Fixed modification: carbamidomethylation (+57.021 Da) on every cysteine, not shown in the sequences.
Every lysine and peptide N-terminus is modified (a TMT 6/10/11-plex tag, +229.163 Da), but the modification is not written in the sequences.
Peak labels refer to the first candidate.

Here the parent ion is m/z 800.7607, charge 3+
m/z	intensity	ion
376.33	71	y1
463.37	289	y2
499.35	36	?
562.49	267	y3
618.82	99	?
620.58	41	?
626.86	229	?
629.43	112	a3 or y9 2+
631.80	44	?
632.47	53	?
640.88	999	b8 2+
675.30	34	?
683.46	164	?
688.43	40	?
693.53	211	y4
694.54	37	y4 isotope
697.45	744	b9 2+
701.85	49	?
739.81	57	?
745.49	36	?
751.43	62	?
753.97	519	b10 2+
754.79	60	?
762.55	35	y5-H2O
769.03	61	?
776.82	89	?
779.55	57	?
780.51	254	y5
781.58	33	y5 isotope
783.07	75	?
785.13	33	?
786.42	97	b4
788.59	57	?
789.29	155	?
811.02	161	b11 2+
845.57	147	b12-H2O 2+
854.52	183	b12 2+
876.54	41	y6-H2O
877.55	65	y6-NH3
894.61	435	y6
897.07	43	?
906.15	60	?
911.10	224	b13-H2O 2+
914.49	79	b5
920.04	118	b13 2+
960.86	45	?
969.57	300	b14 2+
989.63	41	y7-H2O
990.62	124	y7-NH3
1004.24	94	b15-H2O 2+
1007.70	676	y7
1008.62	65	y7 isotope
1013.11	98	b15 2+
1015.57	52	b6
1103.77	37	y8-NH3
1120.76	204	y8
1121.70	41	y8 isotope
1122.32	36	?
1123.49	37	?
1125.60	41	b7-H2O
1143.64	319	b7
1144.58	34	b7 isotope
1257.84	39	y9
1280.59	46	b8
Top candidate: YYTEQTQHILNSMVSK
ID confidence: 0.99
Alternative assignments: none in contention
Modifications: only the fixed ones | Molecular formula: C101[13C]8H172N24[15N]2O32S | Matched intensity: 81% | Bonds covered: 12 of 15 | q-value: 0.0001

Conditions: Organism of origin: Homo sapiens. Sample conditions: run type: fraction series; strain: Jurkat; material: cells; health: T-cell acute lymphoblastic leukemia cell line; time: 4 hours; tmt channels: vehicle (DMSO) x3, ALV1 1 µM, ALV2 1 µM; fraction: 12. Proteins were digested with trypsin. The spectra come from Orbitrap Fusion Lumos, and fragmentation was by CID. MS2 resolution: low (0.5 m/z tolerance).